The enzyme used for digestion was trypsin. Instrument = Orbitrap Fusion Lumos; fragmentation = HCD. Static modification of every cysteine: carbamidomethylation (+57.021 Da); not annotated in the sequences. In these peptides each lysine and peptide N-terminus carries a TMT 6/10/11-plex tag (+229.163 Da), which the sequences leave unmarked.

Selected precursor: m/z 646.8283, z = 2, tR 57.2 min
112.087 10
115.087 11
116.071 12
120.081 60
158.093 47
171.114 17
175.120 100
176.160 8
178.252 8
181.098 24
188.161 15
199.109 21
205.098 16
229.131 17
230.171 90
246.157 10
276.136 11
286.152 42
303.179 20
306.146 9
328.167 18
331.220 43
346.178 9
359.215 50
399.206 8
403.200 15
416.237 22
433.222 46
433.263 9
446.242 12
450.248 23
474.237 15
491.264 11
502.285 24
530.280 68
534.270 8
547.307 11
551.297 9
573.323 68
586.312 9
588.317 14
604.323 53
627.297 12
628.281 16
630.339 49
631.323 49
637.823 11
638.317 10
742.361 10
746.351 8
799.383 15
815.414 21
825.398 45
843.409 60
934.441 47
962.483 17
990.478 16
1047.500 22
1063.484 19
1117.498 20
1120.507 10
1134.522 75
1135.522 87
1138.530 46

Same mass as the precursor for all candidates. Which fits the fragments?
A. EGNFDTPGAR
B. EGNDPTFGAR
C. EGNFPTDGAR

B, namely EGNDPTFGAR. Ion types: b and y; matched: 9 for A, 13 for B and 9 for C.

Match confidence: 99%
What each peak is:
175.12: y1
246.16: y2
303.18: y3
450.25: y4
551.30: y5
934.44: y9
359.22: b1
416.24: b2
530.28: b3
742.36: b5
843.41: b6
990.48: b7
1047.50: b8
158.09: y1-17
229.13: y2-17
286.15: y3-17
433.22: y4-17
534.27: y5-17
630.34: y6-18
631.32: y6-17
746.35: y7-17
627.30: b4-18
628.28: b4-17
825.40: b6-18
331.22: a1
502.29: a3
815.41: a6
962.48: a7
637.82: precursor-18^2+
638.32: precursor-17^2+
171.11: int. PT-28
181.10: int. PT-18
199.11: int. PT
205.10: int. FG
276.14: int. FGA
306.15: int. TFG
328.17: int. PTF-18
346.18: int. PTF
403.20: int. PTFG
474.24: int. PTFGA
112.09: immonium R-17
120.08: immonium F
230.17: whole tag